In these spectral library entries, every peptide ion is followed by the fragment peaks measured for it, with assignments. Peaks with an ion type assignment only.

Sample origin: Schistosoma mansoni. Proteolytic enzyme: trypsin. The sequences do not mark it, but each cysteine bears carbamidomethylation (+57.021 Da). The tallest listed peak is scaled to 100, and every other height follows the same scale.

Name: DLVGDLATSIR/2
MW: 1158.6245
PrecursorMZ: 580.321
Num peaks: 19
86.097 24 Imm-L/I
88.040 1 a1
175.119 10 y1
201.123 76 a2
229.118 43 b2
272.124 7 int VGD
286.141 1 int GDL
288.204 3 y2
328.187 3 b3
375.235 5 y3
459.258 3 y4-17
476.283 13 y4
547.320 25 y5
642.395 1 y6-18
660.404 44 y6
775.431 18 y7
814.444 3 y8-18
832.453 100 y8
931.522 42 y9
Assignment confidence: 0.99